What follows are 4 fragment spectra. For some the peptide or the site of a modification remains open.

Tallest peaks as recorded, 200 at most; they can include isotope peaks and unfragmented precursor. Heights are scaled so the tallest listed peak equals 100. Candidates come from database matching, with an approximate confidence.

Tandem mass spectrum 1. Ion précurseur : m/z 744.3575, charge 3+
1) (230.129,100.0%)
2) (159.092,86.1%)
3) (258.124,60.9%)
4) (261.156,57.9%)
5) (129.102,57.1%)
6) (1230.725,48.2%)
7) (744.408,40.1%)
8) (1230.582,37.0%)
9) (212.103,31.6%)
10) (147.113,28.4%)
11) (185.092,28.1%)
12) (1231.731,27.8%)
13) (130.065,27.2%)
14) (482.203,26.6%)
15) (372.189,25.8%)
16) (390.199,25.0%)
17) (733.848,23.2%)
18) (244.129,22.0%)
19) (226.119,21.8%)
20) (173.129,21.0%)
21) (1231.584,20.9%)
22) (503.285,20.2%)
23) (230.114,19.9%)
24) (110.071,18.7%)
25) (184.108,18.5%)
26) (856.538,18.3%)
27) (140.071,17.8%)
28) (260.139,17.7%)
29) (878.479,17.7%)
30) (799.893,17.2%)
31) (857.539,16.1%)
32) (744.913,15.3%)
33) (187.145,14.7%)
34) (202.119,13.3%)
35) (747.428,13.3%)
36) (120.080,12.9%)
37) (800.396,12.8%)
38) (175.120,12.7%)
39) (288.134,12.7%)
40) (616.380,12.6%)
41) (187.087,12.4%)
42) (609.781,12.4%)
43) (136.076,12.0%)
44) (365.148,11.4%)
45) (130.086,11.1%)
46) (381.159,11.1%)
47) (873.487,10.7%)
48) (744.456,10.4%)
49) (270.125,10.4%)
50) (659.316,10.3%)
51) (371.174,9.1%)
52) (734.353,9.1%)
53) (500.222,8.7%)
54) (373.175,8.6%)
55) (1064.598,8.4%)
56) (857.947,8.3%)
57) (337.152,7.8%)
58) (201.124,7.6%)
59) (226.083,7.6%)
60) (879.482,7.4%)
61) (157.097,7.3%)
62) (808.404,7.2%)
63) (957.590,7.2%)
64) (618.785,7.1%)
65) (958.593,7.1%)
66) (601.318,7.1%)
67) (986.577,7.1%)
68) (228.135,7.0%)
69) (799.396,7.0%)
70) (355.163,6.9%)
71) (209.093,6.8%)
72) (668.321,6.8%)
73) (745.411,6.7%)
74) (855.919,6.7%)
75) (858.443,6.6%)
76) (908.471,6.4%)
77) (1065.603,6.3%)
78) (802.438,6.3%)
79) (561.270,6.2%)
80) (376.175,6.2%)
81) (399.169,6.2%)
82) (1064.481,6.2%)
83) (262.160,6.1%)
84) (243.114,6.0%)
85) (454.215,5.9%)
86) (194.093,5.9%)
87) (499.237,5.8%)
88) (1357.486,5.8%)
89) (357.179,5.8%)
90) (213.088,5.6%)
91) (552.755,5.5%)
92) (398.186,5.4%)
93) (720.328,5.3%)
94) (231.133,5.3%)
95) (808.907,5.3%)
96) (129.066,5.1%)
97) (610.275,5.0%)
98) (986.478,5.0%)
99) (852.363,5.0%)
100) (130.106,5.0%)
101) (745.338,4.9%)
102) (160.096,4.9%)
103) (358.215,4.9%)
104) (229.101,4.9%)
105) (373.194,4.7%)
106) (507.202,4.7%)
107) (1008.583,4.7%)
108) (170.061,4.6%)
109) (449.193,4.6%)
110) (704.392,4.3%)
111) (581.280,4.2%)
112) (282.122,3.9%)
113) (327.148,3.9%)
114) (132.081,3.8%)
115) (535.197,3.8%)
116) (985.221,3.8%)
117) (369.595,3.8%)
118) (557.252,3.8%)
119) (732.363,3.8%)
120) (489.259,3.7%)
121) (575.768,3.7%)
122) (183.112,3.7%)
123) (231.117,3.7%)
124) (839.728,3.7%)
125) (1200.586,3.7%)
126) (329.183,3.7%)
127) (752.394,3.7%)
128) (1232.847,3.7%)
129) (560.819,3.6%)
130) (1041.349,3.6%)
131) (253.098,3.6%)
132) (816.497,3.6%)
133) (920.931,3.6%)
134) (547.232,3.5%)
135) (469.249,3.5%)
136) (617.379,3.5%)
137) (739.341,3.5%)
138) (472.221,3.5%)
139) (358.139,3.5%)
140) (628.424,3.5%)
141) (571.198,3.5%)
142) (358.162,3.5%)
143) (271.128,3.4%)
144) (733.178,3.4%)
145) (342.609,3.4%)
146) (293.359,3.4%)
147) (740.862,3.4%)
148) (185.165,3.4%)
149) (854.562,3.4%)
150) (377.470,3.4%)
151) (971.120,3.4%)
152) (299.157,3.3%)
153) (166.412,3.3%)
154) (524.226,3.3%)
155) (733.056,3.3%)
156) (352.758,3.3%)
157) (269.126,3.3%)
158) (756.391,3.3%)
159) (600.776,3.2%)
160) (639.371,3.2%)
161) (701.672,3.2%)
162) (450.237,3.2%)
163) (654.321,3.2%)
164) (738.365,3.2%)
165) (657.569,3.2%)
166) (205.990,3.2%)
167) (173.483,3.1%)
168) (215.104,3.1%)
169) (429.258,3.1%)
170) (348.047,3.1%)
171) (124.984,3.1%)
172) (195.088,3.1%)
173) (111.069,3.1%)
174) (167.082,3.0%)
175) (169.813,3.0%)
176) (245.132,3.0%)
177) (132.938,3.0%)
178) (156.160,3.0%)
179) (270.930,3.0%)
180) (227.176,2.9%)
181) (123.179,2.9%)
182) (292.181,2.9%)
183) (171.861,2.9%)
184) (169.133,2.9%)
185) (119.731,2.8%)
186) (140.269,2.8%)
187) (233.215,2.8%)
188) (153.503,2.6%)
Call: QTWTVQNN[Deamidated]GHSVMMLLENK, favoured, 70%; or QTWTVQN[Deamidated]NGHSVMMLLENK, outside chance, 15%
Peaks accounted for, assuming the first:
147.11,y1
261.16,y2
390.20,y3
503.29,y4
489.26,y8^2
701.67,y18^3
230.11,b2
129.10,y1-H2O
130.09,y1-NH3
244.13,y2-NH3
372.19,y3-H2O
373.18,y3-NH3
187.09,y3-NH3^2
212.10,b2-H2O
213.09,b2-NH3
398.19,b3-H2O
399.17,b3-NH3
499.24,b4-H2O
202.12,a2
282.12,int(GHS)
329.18,int(TVQ)
357.18,int(LEN)
358.14,int(QNN[Deamidated])
358.22,int(MLL)
376.18,int(MML)
110.07,H immonium
159.09,W immonium
130.11,y1-H2O M+1
160.10,W immonium M+1
231.12,b2 M+1
245.13,y2-NH3 M+1
262.16,y2 M+1
373.19,y3-H2O M+1

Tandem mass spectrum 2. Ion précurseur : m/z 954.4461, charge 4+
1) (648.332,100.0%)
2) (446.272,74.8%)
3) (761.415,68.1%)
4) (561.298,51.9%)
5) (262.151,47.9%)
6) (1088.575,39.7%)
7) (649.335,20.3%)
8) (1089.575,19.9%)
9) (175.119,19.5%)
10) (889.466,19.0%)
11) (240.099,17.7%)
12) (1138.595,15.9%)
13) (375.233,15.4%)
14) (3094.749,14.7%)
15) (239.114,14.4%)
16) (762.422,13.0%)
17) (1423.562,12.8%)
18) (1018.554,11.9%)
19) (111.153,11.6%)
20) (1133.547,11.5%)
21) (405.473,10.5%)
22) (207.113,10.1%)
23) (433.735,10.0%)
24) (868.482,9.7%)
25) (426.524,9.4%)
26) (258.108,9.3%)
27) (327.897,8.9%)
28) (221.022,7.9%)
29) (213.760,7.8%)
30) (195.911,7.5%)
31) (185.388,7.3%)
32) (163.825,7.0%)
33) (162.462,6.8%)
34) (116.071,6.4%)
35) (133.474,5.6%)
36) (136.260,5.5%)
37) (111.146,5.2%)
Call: AYQDM[Oxidation]DIDKVDELMTDITEQQEVAQQISDAISR, uncertain, 45%; or AYQDMDIDKVDELM[Oxidation]TDITEQQEVAQQISDAISR, uncertain, 45%
Peaks accounted for, assuming the first:
175.12,y1
262.15,y2
375.23,y3
446.27,y4
561.30,y5
648.33,y6
761.42,y7
889.47,y8
1088.58,y10
207.11,a2
240.10,int(EQ-H2O)
258.11,int(EQ)
649.34,y6 M+1
762.42,y7 M+1
1089.58,y10 M+1

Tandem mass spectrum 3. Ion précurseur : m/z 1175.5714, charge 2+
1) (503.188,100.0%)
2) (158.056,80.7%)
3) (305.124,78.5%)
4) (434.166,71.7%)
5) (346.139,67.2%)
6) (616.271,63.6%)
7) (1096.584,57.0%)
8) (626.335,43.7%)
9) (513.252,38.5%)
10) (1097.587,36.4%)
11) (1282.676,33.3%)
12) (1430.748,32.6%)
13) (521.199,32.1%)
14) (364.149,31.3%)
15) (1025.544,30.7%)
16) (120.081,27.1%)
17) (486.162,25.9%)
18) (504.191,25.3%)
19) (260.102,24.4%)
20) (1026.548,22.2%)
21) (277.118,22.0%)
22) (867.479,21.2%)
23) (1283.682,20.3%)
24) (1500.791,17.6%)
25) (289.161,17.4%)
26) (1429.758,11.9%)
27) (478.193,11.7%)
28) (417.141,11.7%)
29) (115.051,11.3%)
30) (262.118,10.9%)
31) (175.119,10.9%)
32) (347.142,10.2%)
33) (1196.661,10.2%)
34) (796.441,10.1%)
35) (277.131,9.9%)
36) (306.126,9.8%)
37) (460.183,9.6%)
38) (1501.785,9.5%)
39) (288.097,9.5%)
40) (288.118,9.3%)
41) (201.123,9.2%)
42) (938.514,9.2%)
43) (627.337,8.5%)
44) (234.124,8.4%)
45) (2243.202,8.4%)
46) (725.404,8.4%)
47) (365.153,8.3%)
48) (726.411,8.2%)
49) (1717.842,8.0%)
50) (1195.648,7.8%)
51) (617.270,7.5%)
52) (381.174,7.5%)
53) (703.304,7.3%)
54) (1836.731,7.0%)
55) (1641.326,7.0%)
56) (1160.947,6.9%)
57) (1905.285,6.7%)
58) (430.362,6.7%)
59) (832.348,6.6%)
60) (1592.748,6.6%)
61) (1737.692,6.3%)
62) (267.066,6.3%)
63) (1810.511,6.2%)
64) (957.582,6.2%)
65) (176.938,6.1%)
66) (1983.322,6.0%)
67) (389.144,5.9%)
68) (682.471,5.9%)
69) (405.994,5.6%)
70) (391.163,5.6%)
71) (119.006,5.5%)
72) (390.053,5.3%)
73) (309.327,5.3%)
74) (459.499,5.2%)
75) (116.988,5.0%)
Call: [Carbamyl]-NFESLSEAFSVASAAAVLSHNR, secure, 99%
Bond coverage: 18 of 21
Peaks accounted for:
175.12,y1
289.16,y2
513.25,y4
626.34,y5
725.40,y6
796.44,y7
867.48,y8
938.51,y9
1025.54,y10
1096.58,y11
1195.65,y12
1282.68,y13
1429.76,y14
1500.79,y15
158.06,b1
305.12,b2
434.17,b3
521.20,b4
288.10,b2-NH3
417.14,b3-NH3
503.19,b4-H2O
616.27,b5-H2O
703.30,b6-H2O
832.35,b7-H2O
277.13,a2
201.12,int(SL)
277.12,int(FE)
288.12,int(SEA)
346.14,int(FES-H2O)
364.15,int(FES)
120.08,F immonium
306.13,b2 M+1
347.14,int(FES-H2O) M+1
365.15,int(FES) M+1
504.19,b4-H2O M+1
617.27,b5-H2O M+1
627.34,y5 M+1
1026.55,y10 M+1
1097.59,y11 M+1
1196.66,y12 M+1
1283.68,y13 M+1
1501.79,y15 M+1

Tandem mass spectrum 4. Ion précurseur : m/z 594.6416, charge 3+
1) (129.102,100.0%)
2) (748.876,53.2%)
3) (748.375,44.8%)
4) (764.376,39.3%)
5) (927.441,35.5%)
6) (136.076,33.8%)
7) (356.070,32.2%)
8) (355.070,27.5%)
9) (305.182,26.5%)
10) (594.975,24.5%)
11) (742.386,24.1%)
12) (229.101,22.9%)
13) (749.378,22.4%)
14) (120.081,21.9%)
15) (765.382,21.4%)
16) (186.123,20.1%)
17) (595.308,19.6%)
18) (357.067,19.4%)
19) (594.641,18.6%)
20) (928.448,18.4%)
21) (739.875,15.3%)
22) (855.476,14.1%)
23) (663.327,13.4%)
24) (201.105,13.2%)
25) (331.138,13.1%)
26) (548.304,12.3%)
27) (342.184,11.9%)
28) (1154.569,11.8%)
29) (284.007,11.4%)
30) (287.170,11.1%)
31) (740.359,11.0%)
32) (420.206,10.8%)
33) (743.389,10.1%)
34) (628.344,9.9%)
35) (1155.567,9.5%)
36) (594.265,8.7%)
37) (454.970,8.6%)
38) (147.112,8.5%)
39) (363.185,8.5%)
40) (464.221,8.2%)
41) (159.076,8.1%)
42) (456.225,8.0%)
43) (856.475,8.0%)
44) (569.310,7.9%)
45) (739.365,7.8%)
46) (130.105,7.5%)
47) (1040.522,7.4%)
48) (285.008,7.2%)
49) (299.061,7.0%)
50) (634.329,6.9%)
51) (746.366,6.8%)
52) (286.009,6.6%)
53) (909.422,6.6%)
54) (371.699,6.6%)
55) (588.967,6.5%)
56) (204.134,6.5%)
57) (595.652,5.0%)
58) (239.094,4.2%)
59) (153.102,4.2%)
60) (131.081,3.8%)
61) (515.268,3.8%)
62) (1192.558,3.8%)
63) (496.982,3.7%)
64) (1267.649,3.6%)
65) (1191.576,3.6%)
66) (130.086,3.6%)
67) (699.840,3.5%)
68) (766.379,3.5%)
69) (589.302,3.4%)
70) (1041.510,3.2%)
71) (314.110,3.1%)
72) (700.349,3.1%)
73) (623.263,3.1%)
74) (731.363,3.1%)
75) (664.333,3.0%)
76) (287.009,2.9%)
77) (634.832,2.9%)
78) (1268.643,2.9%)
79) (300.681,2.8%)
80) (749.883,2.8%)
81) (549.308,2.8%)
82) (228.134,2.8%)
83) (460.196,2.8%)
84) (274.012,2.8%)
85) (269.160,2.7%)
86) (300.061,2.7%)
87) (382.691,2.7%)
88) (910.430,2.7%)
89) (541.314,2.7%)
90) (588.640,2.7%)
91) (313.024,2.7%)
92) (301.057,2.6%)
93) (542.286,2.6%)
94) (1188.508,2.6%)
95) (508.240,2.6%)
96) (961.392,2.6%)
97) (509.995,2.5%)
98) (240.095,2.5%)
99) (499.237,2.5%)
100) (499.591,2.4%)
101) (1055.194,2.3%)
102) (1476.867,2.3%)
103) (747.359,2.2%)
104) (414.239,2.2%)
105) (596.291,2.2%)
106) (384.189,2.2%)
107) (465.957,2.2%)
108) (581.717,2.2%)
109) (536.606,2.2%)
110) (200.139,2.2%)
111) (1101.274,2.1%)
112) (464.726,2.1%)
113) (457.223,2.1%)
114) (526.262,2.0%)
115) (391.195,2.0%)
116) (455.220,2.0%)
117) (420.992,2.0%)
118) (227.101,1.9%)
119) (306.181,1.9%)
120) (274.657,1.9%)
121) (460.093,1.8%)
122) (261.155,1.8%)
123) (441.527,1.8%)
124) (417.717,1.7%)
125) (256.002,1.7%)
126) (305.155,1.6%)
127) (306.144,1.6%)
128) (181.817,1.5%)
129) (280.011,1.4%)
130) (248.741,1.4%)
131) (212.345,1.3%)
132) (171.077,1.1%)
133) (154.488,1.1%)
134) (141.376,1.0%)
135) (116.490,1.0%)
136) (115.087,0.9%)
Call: TGKPMINLYTDKDTGK, secure, 99%
Bond coverage: 14 of 15
Peaks accounted for:
147.11,y1
204.13,y2
305.18,y3
420.21,y4
548.30,y5
274.66,y5^2
663.33,y6
764.38,y7
382.69,y7^2
927.44,y8
464.22,y8^2
1040.52,y9
1154.57,y10
1267.65,y11
634.33,y11^2
699.84,y12^2
748.38,y13^2
159.08,b2
287.17,b3
515.27,b5
628.34,b6
742.39,b7
371.70,b7^2
855.48,b8
739.37,b13^2
129.10,y1-H2O
130.09,y1-NH3
186.12,y2-H2O
746.37,y7-H2O
747.36,y7-NH3
909.42,y8-H2O
455.22,y8-H2O^2
269.16,b3-H2O
363.19,b7-NH3^2
131.08,a2
588.64,precursor-H2O^3
588.97,precursor-NH3^3
594.64,precursor^3
200.14,int(IN-CO)
201.11,int(PM-CO)
228.13,int(IN)
229.10,int(PM)
342.18,int(PMI)
391.20,int(NLY)
456.23,int(PMIN)
508.24,int(YTDK)
569.31,int(PMINL)
136.08,Y immonium
130.11,y1-H2O M+1
464.73,y8^2 M+1
549.31,y5 M+1
589.30,precursor-NH3^3 M+1
594.98,precursor^3 M+1
595.31,precursor^3 M+2
634.83,y11^2 M+1
664.33,y6 M+1
743.39,b7 M+1
748.88,y13^2 M+1
749.38,y13^2 M+2
749.88,y13^2 M+3
765.38,y7 M+1
766.38,y7 M+2
856.48,b8 M+1
910.43,y8-H2O M+1
928.45,y8 M+1
1155.57,y10 M+1
1268.64,y11 M+1

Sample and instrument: Source organism: Homo sapiens. Peptides were generated by digestion with trypsin. Ion dissociation was performed by HCD.